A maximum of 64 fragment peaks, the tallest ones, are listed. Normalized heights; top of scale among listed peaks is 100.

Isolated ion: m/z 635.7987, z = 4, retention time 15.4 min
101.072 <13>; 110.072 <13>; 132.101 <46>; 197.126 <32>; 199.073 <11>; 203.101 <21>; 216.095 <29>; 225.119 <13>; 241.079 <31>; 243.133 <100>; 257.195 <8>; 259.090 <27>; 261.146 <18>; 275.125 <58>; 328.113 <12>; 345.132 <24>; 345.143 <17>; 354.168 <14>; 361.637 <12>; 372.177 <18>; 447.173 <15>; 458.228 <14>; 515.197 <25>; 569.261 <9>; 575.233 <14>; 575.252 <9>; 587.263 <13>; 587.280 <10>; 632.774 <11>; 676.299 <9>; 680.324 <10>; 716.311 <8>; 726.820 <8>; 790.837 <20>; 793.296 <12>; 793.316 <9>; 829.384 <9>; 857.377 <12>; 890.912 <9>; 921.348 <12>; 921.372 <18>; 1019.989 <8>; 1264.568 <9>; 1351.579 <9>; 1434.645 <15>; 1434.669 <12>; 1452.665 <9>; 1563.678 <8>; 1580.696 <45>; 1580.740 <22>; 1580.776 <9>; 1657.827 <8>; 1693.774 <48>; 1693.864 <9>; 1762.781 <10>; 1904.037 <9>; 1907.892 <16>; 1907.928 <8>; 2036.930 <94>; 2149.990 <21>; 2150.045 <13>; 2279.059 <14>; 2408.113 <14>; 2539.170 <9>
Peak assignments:
y1+	132.101
y2+	261.146
b2+	275.125
b4+	447.173
b5+	575.233
b6++	361.637
b7+	793.296
b8+	921.372
b11+	1264.568
b11++	632.774
b12+	1351.579
b12++	676.299
b13+	1452.665
b13++	726.820
b14+	1580.696
b14++	790.837
b15+	1693.774
b16++	890.912
y2-H2O+	243.133
y3-H2O+	372.177
y7-H2O+	829.384
b8-CH4SO+	857.377
b13-H2O+	1434.645
b14-NH3+	1563.678
b16-H2O+	1762.781
internal-SQ	216.095
internal-EE-H2O	241.079
internal-EE	259.090
internal-SQE	345.143
internal-ISQE	458.228
immonium Q	101.072
immonium H	110.072
Plausible peptides:
1. HHGDQM(+15.99)AQKSQSTQISQELEEL (99%)
Calculated mass: 2539.1609 Da | Bond coverage: 14 of 21 | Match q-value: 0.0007 | Organism: Homo sapiens | Observed mass: 2539.166 Da

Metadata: Sample from Homo sapiens. Experimental condition: run type: fraction series; strain: IHW09060; material: HLA-homozygous B lymphoblastoid cells; medium: RPMI with 15% fetal bovine serum and sodium pyruvate; extract: HLA-DQ-bound peptides (SPVL3 antibody affinity eluate); fraction: RP-HPLC fraction 22. Was there a digestion step? No, the peptides were measured without protease treatment. What were the spectra measured on? TripleTOF 5600.